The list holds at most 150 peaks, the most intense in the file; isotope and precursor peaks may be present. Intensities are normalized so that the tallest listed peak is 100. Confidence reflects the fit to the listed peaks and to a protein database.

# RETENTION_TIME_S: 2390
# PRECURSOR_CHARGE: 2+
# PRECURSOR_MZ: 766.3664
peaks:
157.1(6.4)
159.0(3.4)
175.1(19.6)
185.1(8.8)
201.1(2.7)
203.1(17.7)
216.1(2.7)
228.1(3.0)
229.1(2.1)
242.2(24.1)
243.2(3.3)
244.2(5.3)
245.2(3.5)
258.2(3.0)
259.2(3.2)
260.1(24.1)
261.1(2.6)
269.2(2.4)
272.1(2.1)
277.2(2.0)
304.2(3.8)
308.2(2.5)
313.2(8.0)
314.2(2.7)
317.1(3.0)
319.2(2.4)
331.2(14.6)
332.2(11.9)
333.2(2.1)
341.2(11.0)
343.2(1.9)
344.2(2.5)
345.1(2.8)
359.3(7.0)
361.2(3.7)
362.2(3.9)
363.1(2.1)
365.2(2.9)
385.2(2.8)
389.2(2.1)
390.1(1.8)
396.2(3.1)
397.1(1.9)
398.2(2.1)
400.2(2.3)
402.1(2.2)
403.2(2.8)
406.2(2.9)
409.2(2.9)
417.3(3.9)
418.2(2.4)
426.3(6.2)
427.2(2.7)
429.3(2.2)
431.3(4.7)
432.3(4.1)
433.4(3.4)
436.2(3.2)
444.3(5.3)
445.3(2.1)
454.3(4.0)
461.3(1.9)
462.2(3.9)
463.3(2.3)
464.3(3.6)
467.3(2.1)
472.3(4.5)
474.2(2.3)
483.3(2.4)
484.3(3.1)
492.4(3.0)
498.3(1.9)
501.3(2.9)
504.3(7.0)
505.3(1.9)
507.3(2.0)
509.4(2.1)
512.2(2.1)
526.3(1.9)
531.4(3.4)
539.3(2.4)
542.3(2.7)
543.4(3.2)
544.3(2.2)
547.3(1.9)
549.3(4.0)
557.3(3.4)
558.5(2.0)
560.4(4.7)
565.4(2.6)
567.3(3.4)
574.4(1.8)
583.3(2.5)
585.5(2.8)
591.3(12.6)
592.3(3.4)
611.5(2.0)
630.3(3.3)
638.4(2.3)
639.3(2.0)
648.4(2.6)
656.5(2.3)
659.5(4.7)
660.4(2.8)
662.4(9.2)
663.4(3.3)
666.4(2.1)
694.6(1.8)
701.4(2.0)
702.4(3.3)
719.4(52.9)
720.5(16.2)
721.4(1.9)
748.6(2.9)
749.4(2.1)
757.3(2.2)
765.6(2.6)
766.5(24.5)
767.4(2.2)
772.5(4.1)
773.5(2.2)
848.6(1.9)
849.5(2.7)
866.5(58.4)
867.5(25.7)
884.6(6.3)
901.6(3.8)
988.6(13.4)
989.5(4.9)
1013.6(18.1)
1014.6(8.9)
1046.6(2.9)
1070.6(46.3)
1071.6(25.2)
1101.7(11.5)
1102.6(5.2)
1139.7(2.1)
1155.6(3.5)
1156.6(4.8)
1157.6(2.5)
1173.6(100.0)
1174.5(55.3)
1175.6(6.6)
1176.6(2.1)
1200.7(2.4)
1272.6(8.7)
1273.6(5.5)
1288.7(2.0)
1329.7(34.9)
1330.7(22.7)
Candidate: TTGVCGFFGASSIER (0.99)
Calculated monoisotopic mass: 1530.7137 Da | Intensity explained: 64% | Backbone bonds with an ion: 12 of 14 | Neutral mass: 1530.718 Da
Assignments: a2 or y1 175.1, b2-H2O 185.1, b2 203.1, b3-H2O 242.2, b3 260.1, y2 304.2, a4 331.2, b4-H2O 341.2, b4 359.3, y3 417.3, b5-H2O 444.3, b5-H2O iso1 445.3, b5 462.2, b6-H2O 501.3, y4 504.3, y4 iso1 505.3, y5 591.3, y5 iso1 592.3, b7-H2O 648.4, y6 662.4, y6 iso1 663.4, b7 666.4, y7-H2O 701.4, y7-NH3 702.4, y7 719.4, y7 iso1 720.5, y8-NH3 849.5, y8 866.5, y8 iso1 867.5, y9 1013.6, y9 iso1 1014.6, y10 1070.6, y10 iso1 1071.6, y11-H2O 1155.6, y11 1173.6, y11 iso1 1174.5, y12 1272.6, y12 iso1 1273.6, y13 1329.7, y13 iso1 1330.7

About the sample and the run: An anaerobic enrichment culture dominated by Acetobacterium wieringae (with a minor Comamonas sp.) was grown on H2/bicarbonate with or without isoprene to find proteins involved in isoprene reduction to methylbutene. Label-free comparative metaproteomics of replicate cultures from both conditions was combined with metagenome-assembled genomes. Sample conditions: organism: enrichment culture (Acetobacterium wieringae and Comamonas sp.); material: cells; medium: H2/bicarbonate minimal medium; treatment: isoprene; time: 10 days. The sample was digested using trypsin. Peptides were fragmented with HCD and the spectra were recorded on Orbitrap Fusion Lumos. Fragment m/z values are accurate only to about 0.5.